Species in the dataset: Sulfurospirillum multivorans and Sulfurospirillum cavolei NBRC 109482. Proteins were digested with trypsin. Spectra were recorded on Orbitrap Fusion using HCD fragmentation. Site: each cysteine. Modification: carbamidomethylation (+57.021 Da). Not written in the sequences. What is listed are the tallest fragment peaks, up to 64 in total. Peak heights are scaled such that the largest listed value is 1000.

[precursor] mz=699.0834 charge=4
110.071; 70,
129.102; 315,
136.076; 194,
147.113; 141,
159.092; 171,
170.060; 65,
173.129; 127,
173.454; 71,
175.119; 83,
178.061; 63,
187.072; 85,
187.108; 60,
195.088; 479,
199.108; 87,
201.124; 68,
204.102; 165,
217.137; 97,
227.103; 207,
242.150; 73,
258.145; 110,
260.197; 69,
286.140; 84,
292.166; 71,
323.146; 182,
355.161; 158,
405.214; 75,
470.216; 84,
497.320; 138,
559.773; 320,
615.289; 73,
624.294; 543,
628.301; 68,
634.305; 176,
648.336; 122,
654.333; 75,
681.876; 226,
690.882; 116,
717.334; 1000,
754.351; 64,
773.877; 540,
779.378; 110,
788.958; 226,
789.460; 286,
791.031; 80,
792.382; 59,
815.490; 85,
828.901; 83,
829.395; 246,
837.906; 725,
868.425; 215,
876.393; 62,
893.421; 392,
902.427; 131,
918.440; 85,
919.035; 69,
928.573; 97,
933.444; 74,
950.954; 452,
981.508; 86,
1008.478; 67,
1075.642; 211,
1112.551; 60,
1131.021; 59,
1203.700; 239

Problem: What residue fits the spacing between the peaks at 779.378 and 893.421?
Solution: That is a gap of 114.043, so it matches asparagine (N) (residue mass 114.043).

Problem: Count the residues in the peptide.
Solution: Residues: 23.

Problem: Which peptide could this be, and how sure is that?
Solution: YKGLGEMNPEQLWETTMNPENRR 99%

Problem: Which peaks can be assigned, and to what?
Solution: imm(Y) 136.076 | imm(W) 159.092 | y1 175.119 | GE internal 187.072 | PE-CO internal 199.108 | PE internal 227.103 | QL internal 242.150 | b2 292.166 | PEQ internal 355.161 | y9++ 559.773 | b11-H2O++ 615.289 | b11++ 624.294 | y15+++ 634.305 | b6 648.336 | y5-NH3 654.333 | y11++ 717.334 | b13++ 773.877 | b7 779.378 | y13-H2O++ 828.901 | b14-H2O++ 829.395 | y13++ 837.906 | b8-NH3 876.393 | b8 893.421 | y14++ 902.427 | y15++ 950.954